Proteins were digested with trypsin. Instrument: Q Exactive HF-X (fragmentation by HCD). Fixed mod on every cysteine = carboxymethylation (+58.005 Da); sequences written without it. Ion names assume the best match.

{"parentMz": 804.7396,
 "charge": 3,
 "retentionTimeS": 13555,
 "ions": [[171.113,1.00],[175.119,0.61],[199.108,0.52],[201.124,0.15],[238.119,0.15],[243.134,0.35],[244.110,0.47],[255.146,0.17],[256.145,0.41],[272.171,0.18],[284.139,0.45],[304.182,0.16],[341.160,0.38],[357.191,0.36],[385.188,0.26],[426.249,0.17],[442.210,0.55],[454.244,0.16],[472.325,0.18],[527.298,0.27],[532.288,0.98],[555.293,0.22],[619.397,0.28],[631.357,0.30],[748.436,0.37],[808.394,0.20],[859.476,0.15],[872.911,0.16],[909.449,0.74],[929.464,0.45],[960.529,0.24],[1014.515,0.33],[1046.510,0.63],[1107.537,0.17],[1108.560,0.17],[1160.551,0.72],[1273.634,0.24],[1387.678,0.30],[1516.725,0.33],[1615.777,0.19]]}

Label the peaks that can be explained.
- a2, 171.113
- y7, 909.449
- y9, 1160.551
- y8, 1046.510
- y1, 175.119
- b4, 442.210
- b2, 199.108
- int(WG), 244.110
- y15++, 929.464
- int(PW), 284.139
- int(PW-CO), 256.145
- int(PWG), 341.160
- y6, 748.436
- a3, 357.191
- int(IE), 243.134
- y12, 1516.725
- y17++, 1014.515
- y11, 1387.678
- y5, 619.397
- a5, 527.298
- b3, 385.188
- y10, 1273.634
- b5, 555.293
- y13++, 808.394
- y13, 1615.777
- y4, 472.325
- y14++, 872.911
- int(PWGI), 454.244

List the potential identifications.
1) TPWGIIEVENLNHCEFALLR 0.99

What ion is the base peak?
Identity of m/z 171.113: a2 - the first 2 residues (TP), charge 1+, minus CO.

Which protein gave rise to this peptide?
Neuronal-specific septin-3 (Septin3, Q9Z1S5, Mus musculus), residues 282 to 301 (not unique: other genes encoding it, 2).

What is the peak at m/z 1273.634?
The peak at m/z 1273.634 belongs to y10, i.e. the last 10 residues (LNHCEFALLR), charge 1+.